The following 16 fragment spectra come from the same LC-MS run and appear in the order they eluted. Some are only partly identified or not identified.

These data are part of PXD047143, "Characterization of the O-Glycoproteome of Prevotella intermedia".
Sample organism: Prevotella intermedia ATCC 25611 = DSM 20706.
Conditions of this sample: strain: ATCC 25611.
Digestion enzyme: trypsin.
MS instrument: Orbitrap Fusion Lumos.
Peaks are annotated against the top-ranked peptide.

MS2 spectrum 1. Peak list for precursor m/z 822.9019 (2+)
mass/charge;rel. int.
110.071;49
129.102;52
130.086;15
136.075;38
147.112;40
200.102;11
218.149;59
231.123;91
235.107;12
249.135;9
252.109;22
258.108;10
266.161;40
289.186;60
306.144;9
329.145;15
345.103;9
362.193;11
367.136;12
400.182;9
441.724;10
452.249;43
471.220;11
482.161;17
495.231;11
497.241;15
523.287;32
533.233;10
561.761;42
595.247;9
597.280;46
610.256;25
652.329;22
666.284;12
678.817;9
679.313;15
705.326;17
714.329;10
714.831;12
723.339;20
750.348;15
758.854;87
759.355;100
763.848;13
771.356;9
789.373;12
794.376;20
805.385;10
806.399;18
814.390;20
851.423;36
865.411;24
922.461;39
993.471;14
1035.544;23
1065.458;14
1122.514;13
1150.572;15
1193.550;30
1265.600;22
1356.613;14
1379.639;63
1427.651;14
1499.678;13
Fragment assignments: 147.112 (y1) | 218.149 (y2) | 289.186 (y3) | 452.249 (y4) | 523.287 (y5) | 652.329 (y6) | 851.423 (y8) | 922.461 (y9) | 1035.544 (y10) | 1150.572 (y11) | 1265.600 (y12) | 1379.639 (y13) | 758.854 (y14++) | 266.161 (b2) | 495.231 (b4) | 610.256 (b5) | 723.339 (b6) | 794.376 (b7) | 865.411 (b8) | 993.471 (b9) | 497.241 (b9++) | 1122.514 (b10) | 561.761 (b10++) | 1193.550 (b11) | 597.280 (b11++) | 1356.613 (b12) | 678.817 (b12++) | 1427.651 (b13) | 714.329 (b13++) | 129.102 (y1-H2O) | 130.086 (y1-NH3) | 1499.678 (y14-NH3) | 249.135 (b2-NH3) | 362.193 (b3-H2O) | 705.326 (b6-H2O) | 814.390 (parent-NH3++) | 200.102 (int. AQ) | 235.107 (int. AY) | 252.109 (int. HN) | 258.108 (int. QE) | 306.144 (int. AYA) | 329.145 (int. AQE) | 345.103 (int. NDD) | 367.136 (int. HND) | 400.182 (int. AAQE) | 482.161 (int. HNDD) | 110.071 (Imm-H) | 136.075 (Imm-Y) | 714.831 (b13++ isotope) | 759.355 (y14++ isotope)
Putative IDs:
  KHNDDIAAQEAYAAK	75%

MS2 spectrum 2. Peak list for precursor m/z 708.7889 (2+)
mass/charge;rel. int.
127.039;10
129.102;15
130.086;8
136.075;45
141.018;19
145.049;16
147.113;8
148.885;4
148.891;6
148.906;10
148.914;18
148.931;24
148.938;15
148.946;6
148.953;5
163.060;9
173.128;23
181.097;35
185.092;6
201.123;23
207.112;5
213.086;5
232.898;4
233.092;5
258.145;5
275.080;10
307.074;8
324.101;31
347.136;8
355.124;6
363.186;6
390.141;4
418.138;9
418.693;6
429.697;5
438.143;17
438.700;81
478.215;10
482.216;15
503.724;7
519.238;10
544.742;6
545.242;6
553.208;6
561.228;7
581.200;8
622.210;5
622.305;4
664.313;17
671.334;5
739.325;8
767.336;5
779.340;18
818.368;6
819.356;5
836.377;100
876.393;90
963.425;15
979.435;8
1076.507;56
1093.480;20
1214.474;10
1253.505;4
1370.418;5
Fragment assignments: 147.113 (y1) | 519.238 (y4) | 739.325 (y6) | 836.377 (y7) | 418.693 (y7++) | 979.435 (y8) | 1093.480 (y9) | 1253.505 (y10) | 324.101 (b2) | 438.143 (b3) | 581.200 (b4) | 129.102 (y1-H2O) | 130.086 (y1-NH3) | 258.145 (y2-H2O) | 818.368 (y7-H2O) | 819.356 (y7-NH3) | 553.208 (a4) | 418.138 (int. C[+57.0215]NE[+14.0157]) | 561.228 (int. PGYNE) | 136.075 (Imm-Y)
Putative IDs:
  YC[+57.0215]NE[+14.0157]PGYNEEK	90%
Explained intensity: 33%; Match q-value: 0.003; Stretches of unproven order: G6-Y7, N8-E10

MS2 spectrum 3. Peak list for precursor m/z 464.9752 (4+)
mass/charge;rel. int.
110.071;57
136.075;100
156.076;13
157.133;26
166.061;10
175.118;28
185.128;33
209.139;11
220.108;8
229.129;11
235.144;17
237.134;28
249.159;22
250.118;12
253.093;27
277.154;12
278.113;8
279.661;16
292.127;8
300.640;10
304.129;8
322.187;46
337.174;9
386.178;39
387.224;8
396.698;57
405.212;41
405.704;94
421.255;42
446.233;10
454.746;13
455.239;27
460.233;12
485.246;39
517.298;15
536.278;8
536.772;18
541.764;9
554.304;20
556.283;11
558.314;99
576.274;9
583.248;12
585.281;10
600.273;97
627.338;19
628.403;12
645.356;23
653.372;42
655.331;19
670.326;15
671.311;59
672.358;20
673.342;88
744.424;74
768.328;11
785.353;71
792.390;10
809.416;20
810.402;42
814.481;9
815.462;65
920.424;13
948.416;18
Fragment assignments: 175.118 (y1) | 322.187 (y2) | 421.255 (y3) | 558.314 (y4) | 279.661 (y4++) | 673.342 (y5) | 337.174 (y5++) | 810.402 (y6) | 405.704 (y6++) | 455.239 (y7++) | 536.772 (y8++) | 386.178 (b3) | 485.246 (b4) | 600.273 (b5) | 300.640 (b5++) | 671.311 (b6) | 785.353 (b7) | 948.416 (b8) | 585.281 (y9-NH3++) | 583.248 (b5-NH3) | 292.127 (b5-NH3++) | 768.328 (b7-NH3) | 920.424 (a8) | 209.139 (int. VH-CO) | 237.134 (int. VH) | 250.118 (int. NY-CO) | 253.093 (int. HN[+0.9840]) | 278.113 (int. NY) | 110.071 (Imm-H) | 136.075 (Imm-Y)
Putative IDs:
  DNRVDANYVHN[+0.9840]HVFR	98%
Explained intensity: 62%; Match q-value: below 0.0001; Stretches of unproven order: D1-R3

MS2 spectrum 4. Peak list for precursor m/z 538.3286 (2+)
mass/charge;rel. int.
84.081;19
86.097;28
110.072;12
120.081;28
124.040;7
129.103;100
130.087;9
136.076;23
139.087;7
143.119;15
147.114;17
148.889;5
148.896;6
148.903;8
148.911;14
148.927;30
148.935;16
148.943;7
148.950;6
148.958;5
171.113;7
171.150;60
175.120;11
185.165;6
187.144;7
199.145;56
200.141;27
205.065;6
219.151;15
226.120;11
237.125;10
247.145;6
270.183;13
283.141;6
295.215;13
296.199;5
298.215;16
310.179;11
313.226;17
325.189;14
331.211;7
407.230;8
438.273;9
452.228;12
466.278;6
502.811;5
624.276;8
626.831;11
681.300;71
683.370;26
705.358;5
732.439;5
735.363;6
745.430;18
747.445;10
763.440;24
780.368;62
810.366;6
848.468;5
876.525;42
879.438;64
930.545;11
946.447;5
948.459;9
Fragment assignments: 147.114 (y1) | 310.179 (y2) | 763.440 (y6) | 876.525 (y7) | 502.811 (y8++) | 200.141 (b2) | 313.226 (b3) | 129.103 (y1-H2O) | 130.087 (y1-NH3) | 295.215 (b3-H2O) | 296.199 (b3-NH3) | 84.081 (Imm-K-NH3) | 86.097 (Imm-L/I) | 136.076 (Imm-Y)
Putative IDs:
  AKLP[+15.9949]QVIYK	70%

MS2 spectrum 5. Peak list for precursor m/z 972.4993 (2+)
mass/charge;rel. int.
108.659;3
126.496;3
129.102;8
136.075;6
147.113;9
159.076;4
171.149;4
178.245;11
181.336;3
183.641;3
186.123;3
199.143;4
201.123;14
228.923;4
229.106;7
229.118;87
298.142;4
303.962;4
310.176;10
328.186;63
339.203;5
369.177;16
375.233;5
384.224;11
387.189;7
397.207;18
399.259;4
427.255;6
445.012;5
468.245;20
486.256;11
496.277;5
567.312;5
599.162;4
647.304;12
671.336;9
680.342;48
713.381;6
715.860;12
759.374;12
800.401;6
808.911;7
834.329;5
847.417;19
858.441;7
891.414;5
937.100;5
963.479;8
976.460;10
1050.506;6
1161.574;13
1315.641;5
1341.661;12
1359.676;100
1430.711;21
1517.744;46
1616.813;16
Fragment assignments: 147.113 (y1) | 310.176 (y2) | 397.207 (y3) | 647.304 (y5) | 847.417 (y7) | 976.460 (y8) | 1161.574 (y9) | 1359.676 (y11) | 680.342 (y11++) | 1430.711 (y12) | 715.860 (y12++) | 1517.744 (y13) | 759.374 (y13++) | 1616.813 (y14) | 808.911 (y14++) | 858.441 (y15++) | 229.118 (b2) | 328.186 (b3) | 427.255 (b4) | 129.102 (y1-H2O) | 1341.661 (y11-H2O) | 671.336 (y11-H2O++) | 800.401 (y14-NH3++) | 496.277 (b5-H2O) | 567.312 (b6-H2O) | 201.123 (a2) | 399.259 (a4) | 159.076 (int. SA) | 171.149 (int. VV-CO) | 199.143 (int. VV) | 384.224 (int. PTK[+57.0215]) | 713.381 (int. PTK[+57.0215]ESL) | 136.075 (Imm-Y)
Putative IDs:
  VEVVSAPTK[+57.0215]ESLSYSYK	75%

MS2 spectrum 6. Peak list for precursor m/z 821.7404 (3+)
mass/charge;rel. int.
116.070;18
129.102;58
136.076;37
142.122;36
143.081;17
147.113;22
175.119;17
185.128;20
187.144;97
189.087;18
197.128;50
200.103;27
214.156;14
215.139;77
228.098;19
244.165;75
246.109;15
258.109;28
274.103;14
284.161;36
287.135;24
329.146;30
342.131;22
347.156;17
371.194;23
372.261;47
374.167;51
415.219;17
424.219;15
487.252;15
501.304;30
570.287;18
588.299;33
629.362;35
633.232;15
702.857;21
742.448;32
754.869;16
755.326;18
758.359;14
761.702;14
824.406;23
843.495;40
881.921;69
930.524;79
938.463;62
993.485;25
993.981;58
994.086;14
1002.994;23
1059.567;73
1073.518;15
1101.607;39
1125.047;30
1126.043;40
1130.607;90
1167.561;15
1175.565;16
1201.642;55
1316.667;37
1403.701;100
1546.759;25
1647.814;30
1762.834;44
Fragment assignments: 147.113 (y1) | 244.165 (y2) | 372.261 (y3) | 501.304 (y4) | 629.362 (y5) | 742.448 (y6) | 843.495 (y7) | 930.524 (y8) | 1059.567 (y9) | 1130.607 (y10) | 1201.642 (y11) | 1316.667 (y12) | 1403.701 (y13) | 1546.759 (y14) | 1647.814 (y15) | 824.406 (y15++) | 1762.834 (y16) | 881.921 (y16++) | 938.463 (y17++) | 1125.047 (y21++) | 1175.565 (y22++) | 215.139 (b2) | 588.299 (b6) | 129.102 (y1-H2O) | 993.485 (y18-H2O++) | 993.981 (y18-NH3++) | 197.128 (b2-H2O) | 284.161 (b3-H2O) | 371.194 (b4-H2O) | 570.287 (b6-H2O) | 187.144 (a2) | 143.081 (int. AA) | 189.087 (int. TS) | 200.103 (int. AQ) | 228.098 (int. SSA-H2O) | 246.109 (int. SSA) | 258.109 (int. QE) | 274.103 (int. SDA) | 287.135 (int. SAQ) | 347.156 (int. TSSA) | 374.167 (int. SSAQ)
Putative IDs:
  ITSSAQIDTE[+14.0157]SDAAESTLQEKPK	90%
Explained intensity: 78%; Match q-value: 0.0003; Stretches of unproven order: S3-Q6

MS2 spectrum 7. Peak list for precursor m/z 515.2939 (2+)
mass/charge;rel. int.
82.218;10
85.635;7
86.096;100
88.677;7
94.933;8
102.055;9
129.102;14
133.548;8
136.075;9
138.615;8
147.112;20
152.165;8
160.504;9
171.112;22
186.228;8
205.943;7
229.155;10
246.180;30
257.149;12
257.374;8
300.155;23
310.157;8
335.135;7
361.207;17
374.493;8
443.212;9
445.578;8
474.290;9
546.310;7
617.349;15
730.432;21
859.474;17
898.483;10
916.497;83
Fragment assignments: 147.112 (y1) | 246.180 (y2) | 361.207 (y3) | 474.290 (y4) | 617.349 (y5) | 730.432 (y6) | 859.474 (y7) | 916.497 (y8) | 171.112 (b2) | 300.155 (b3) | 129.102 (y1-H2O) | 229.155 (y2-NH3) | 898.483 (y8-H2O) | 257.149 (int. LE[+14.0157]) | 443.212 (int. GELE[+14.0157]) | 86.096 (Imm-L/I) | 102.055 (Imm-E)
Putative IDs:
  IGELE[+14.0157]IDVK	90%
Explained intensity: 76%; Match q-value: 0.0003; Stretches of unproven order: none

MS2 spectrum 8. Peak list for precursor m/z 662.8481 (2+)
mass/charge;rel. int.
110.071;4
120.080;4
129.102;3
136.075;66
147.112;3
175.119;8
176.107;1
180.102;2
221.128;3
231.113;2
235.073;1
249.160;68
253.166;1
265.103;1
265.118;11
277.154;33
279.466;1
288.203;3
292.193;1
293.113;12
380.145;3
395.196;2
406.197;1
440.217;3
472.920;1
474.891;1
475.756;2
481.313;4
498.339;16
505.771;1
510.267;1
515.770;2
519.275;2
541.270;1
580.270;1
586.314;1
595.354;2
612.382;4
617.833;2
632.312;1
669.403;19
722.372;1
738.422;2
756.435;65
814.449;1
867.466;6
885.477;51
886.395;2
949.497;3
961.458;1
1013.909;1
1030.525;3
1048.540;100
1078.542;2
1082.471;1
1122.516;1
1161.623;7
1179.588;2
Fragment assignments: 175.119 (y1) | 288.203 (y2) | 498.339 (y4) | 612.382 (y5) | 669.403 (y6) | 756.435 (y7) | 885.477 (y8) | 1048.540 (y9) | 1161.623 (y10) | 277.154 (b2) | 440.217 (b3) | 481.313 (y4-NH3) | 595.354 (y5-NH3) | 738.422 (y7-H2O) | 867.466 (y8-H2O) | 1030.525 (y9-H2O) | 515.770 (y9-H2O++) | 249.160 (a2) | 265.118 (int. YE-CO) | 293.113 (int. YE) | 380.145 (int. YES) | 406.197 (int. LYE) | 136.075 (Imm-Y)
Putative IDs:
  YLYESGNPLLR	99%
Explained intensity: 89%; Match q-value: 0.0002; Stretches of unproven order: P8-L9

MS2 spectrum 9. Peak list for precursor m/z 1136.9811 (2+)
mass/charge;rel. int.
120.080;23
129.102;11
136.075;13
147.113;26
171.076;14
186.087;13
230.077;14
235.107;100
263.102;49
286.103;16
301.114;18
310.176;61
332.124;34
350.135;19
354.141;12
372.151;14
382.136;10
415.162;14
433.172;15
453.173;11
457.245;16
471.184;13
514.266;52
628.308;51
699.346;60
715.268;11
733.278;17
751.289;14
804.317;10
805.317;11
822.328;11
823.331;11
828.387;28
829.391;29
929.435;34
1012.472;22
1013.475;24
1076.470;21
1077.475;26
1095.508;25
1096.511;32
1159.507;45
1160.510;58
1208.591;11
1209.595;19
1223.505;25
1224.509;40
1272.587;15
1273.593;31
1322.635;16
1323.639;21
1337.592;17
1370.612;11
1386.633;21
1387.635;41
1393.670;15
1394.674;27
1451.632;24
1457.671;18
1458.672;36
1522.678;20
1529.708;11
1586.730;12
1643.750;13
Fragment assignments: 147.113 (y1) | 310.176 (y2) | 457.245 (y3) | 514.266 (y4) | 628.308 (y5) | 699.346 (y6) | 828.387 (y7) | 929.435 (y8) | 263.102 (b2) | 350.135 (b3) | 129.102 (y1-H2O) | 332.124 (b3-H2O) | 433.172 (b4-H2O) | 235.107 (a2) | 372.151 (int. EANG) | 120.080 (Imm-F) | 136.075 (Imm-Y) | 829.391 (y7 isotope)
Putative IDs:
  DFSTDSGAAN[+0.9840]IMMTEANGFYK at M+2	90%
Explained intensity: 41%; Stretches of unproven order: D1-F2, T4-M13

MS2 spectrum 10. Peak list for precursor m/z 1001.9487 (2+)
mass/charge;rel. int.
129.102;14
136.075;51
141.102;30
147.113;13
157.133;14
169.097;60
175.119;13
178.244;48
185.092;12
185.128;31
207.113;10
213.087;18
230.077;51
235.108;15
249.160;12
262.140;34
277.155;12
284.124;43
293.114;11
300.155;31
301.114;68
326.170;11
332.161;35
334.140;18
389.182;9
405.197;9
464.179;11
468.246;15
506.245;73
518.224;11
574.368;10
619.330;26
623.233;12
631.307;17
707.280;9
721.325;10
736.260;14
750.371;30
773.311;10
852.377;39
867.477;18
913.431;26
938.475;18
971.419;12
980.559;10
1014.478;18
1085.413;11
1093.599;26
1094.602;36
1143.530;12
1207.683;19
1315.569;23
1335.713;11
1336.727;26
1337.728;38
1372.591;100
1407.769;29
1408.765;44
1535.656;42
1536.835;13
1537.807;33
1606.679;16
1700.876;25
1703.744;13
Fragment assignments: 147.113 (y1) | 262.140 (y2) | 405.197 (y3) | 506.245 (y4) | 619.330 (y5) | 750.371 (y6) | 913.431 (y7) | 1014.478 (y8) | 1143.530 (y9) | 1315.569 (y11) | 1372.591 (y12) | 1535.656 (y13) | 1606.679 (y14) | 1703.744 (y15) | 852.377 (y15++) | 185.128 (b2) | 300.155 (b3) | 468.246 (b5) | 631.307 (b6) | 129.102 (y1-H2O) | 157.133 (a2) | 141.102 (int. PA-CO) | 169.097 (int. PA) | 185.092 (int. DP-CO) | 207.113 (int. AY-CO) | 213.087 (int. DP) | 230.077 (int. GGD) | 235.108 (int. AY) | 284.124 (int. ADP) | 332.161 (int. PAY) | 389.182 (int. PAYG) | 136.075 (Imm-Y)
Putative IDs:
  LADPAYGGDETYMITE[+14.0157]DK	90%
Explained intensity: 59%; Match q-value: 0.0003; Stretches of unproven order: L1-A2, G8-D9

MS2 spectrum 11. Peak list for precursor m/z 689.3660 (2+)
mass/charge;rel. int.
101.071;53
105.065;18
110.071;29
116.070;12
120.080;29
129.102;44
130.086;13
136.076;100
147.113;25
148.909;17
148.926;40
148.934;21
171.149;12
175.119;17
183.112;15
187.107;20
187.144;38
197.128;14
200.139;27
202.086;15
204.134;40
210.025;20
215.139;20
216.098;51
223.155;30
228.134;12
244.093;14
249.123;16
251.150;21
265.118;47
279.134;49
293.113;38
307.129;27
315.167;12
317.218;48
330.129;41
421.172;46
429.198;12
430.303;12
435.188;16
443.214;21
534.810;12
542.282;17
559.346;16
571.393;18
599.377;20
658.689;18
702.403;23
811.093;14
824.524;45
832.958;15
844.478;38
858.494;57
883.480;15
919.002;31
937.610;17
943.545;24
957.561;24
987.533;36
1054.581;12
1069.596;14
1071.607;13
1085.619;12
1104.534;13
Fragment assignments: 147.113 (y1) | 204.134 (y2) | 317.218 (y3) | 430.303 (y4) | 559.346 (y5) | 702.403 (y6) | 858.494 (y8) | 957.561 (y9) | 1085.619 (y10) | 293.113 (b2) | 421.172 (b3) | 129.102 (y1-H2O) | 130.086 (y1-NH3) | 187.107 (y2-NH3) | 265.118 (a2) | 429.198 (int. GVE[+14.0157]E) | 101.071 (Imm-Q) | 136.076 (Imm-Y)
Putative IDs:
  YEQVGVE[+14.0157]EILGK	80%

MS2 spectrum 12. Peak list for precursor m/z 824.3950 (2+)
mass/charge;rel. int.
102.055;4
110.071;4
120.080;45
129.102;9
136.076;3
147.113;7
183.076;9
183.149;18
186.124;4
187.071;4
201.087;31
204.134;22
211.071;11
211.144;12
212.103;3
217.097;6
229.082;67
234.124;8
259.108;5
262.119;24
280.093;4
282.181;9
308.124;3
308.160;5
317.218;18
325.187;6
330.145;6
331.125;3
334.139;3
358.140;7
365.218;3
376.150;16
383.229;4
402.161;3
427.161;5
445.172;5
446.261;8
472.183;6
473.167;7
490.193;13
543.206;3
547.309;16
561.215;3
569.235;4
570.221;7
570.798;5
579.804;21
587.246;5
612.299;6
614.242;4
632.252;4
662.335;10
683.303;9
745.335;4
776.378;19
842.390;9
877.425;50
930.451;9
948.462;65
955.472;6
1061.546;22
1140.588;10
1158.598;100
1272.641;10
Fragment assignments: 147.113 (y1) | 204.134 (y2) | 317.218 (y3) | 446.261 (y4) | 547.309 (y5) | 662.335 (y6) | 776.378 (y7) | 877.425 (y8) | 948.462 (y9) | 1061.546 (y10) | 1158.598 (y11) | 579.804 (y11++) | 1272.641 (y12) | 229.082 (b2) | 376.150 (b3) | 490.193 (b4) | 587.246 (b5) | 129.102 (y1-H2O) | 186.124 (y2-H2O) | 930.451 (y9-H2O) | 1140.588 (y11-H2O) | 570.798 (y11-H2O++) | 211.071 (b2-H2O) | 358.140 (b3-H2O) | 472.183 (b4-H2O) | 473.167 (b4-NH3) | 569.235 (b5-H2O) | 570.221 (b5-NH3) | 683.303 (b6-NH3) | 201.087 (a2) | 183.149 (int. PL-CO) | 211.144 (int. PL) | 212.103 (int. NP) | 234.124 (int. FN-CO) | 262.119 (int. FN) | 282.181 (int. PLA) | 325.187 (int. NPL) | 331.125 (int. TND) | 383.229 (int. PLAT) | 402.161 (int. ATND) | 612.299 (int. PLATND) | 102.055 (Imm-E) | 120.080 (Imm-F)
Putative IDs:
  [+42.0106]-GEFNPLATNDTELGK	25%

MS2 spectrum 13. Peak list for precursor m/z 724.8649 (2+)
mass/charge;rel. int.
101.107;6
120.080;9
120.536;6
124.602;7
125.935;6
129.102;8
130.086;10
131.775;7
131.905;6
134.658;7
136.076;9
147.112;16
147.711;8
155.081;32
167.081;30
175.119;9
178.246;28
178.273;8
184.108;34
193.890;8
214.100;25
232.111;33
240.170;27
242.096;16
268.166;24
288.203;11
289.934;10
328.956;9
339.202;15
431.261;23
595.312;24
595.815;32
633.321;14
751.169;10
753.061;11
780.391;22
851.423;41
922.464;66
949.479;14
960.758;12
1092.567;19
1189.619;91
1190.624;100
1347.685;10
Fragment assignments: 175.119 (y1) | 288.203 (y2) | 431.261 (y3) | 633.321 (y5) | 780.391 (y6) | 851.423 (y7) | 922.464 (y8) | 1092.567 (y10) | 1189.619 (y11) | 595.312 (y11++) | 242.096 (b2-H2O) | 232.111 (a2) | 155.081 (int. PG) | 268.166 (int. PGI) | 339.202 (int. PGIA) | 120.080 (Imm-F) | 595.815 (y11++ isotope) | 1190.624 (y11 isotope)
Putative IDs:
  QMPGIAAFSDE[+14.0157]LR	90%
Explained intensity: 64%; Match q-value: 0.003; Stretches of unproven order: Q1-M2, G4-I5, S9-D10

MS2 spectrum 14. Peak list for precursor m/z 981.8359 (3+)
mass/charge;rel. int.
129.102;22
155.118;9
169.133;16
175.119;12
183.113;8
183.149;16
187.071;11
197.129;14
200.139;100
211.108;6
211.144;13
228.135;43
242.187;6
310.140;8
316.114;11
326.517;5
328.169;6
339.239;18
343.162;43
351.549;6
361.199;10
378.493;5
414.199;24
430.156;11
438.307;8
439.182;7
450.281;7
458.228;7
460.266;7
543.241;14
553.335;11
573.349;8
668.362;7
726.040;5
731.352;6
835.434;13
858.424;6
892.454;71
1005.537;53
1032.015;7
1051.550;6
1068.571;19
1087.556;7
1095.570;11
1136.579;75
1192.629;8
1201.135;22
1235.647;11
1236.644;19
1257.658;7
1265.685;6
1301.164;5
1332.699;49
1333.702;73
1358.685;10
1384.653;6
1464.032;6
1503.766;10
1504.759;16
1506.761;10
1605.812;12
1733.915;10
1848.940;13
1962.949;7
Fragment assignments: 175.119 (y1) | 361.199 (y2) | 460.266 (y3) | 573.349 (y4) | 835.434 (y6) | 892.454 (y7) | 1005.537 (y8) | 1136.579 (y9) | 1235.647 (y10) | 1332.699 (y11) | 1504.759 (y13) | 1605.812 (y14) | 1962.949 (y17) | 1095.570 (y19++) | 228.135 (b2) | 343.162 (b3) | 414.199 (b4) | 543.241 (b5) | 211.108 (b2-NH3) | 200.139 (a2) | 169.133 (int. PV-CO) | 183.149 (int. PI-CO) | 187.071 (int. DA) | 197.129 (int. PV) | 211.144 (int. PI) | 242.187 (int. IK) | 316.114 (int. DAE) | 328.169 (int. PVM) | 339.239 (int. PIK) | 438.307 (int. PIKV) | 1236.644 (y10 isotope) | 1333.702 (y11 isotope)
Putative IDs:
  NIDAEPIKVNDKTGN[+0.9840]PVMIGMMLVWR at M+1	75%
  NIDAEPIKVN[+0.9840]DKTGNPVMIGMMLVWR at M+1	15%

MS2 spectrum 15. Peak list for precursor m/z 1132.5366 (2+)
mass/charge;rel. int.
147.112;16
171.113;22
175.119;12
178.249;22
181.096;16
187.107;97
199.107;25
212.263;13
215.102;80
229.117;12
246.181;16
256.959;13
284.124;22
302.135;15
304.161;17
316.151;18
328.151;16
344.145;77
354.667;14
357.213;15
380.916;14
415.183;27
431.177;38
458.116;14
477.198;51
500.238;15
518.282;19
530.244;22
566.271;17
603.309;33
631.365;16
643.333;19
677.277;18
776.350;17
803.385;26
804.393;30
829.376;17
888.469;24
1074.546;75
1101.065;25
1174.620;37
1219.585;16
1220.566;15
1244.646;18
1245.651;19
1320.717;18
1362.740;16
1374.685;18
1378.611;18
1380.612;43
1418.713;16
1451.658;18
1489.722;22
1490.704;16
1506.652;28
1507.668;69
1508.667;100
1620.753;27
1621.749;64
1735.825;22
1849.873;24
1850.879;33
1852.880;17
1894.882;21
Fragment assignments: 147.112 (y1) | 246.181 (y2) | 518.282 (y4) | 631.365 (y5) | 888.469 (y7) | 1074.546 (y8) | 1244.646 (y10) | 1849.873 (y15) | 215.102 (b2) | 344.145 (b3) | 415.183 (b4) | 776.350 (b7) | 357.213 (y3-H2O) | 187.107 (a2) | 316.151 (a3) | 477.198 (int. PTYD) | 677.277 (int. PTYDEA) | 1245.651 (y10 isotope) | 1850.879 (y15 isotope)
Putative IDs:
  DVEAPTYDEAVWEQIE[+14.0157]EVK	80%
  DVEAPTYDEAVWEQIEE[+14.0157]VK	10%

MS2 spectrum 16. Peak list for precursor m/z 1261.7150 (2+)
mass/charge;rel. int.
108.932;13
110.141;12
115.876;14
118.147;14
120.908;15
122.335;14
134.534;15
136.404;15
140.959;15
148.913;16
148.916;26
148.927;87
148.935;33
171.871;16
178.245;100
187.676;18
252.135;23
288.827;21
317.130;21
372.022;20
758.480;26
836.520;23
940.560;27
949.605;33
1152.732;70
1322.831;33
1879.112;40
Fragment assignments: 758.480 (y8) | 1152.732 (y12) | 1322.831 (y14) | 1879.112 (y20) | 317.130 (b3)
Putative IDs:
  NAMGVGIPGTGMIGLPIAISLGALIGK at M+1	60%